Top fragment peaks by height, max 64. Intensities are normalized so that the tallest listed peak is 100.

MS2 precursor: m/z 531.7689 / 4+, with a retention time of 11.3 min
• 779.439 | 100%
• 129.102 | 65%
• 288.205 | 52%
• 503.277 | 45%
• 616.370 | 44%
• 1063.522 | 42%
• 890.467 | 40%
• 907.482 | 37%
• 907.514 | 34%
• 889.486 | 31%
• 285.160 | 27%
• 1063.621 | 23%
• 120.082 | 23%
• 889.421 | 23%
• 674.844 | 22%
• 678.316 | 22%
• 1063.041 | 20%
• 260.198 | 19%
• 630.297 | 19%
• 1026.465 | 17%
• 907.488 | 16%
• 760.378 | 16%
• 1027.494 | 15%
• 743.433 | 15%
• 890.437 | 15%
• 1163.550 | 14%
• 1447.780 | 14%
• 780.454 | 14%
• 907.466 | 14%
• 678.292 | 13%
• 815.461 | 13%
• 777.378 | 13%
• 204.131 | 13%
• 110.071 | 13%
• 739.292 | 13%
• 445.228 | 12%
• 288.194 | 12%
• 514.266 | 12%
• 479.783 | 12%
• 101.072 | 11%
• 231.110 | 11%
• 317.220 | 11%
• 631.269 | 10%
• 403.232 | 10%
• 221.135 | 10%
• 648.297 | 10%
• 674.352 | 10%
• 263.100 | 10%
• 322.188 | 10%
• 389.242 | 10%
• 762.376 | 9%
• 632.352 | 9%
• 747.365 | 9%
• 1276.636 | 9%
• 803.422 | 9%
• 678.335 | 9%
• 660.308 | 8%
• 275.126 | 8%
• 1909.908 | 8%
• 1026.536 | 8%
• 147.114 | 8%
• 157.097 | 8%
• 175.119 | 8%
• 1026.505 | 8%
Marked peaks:
- 110.07: imm(H)
- 120.08: imm(F)
- 175.12: y1
- 231.11: b4-17(2+)
- 288.21: y2
- 322.19: int ALH
- 403.23: y3
- 514.27: y4-18
- 630.30: y10-17(2+)
- 660.31: b6-18
- 674.35: y11(2+)
- 678.32: b6
- 747.37: b13(2+)
- 760.38: y6
- 777.38: b7
- 889.42: y7
- 1026.51: y8
- 1163.55: y9
- 1276.64: y10
Proposed peptides: {"SKFDAEVALHHEEVEDLR": "99%"}
Molecular formula: C92H142N26O32; Error: +8.5 ppm; Share of listed intensity explained: 24%; Cleavages seen: 11 of 17; Precursor neutral mass: 2123.046 Da

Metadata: Material from Strongyloides stercoralis was analysed. Sample conditions: material: infective third-stage larvae (iL3); time: 3 days agar plate culture; extract: RapiGest SF in TEAB lysate, tryptic digest. The protease used was trypsin. Acquired on TripleTOF 5600.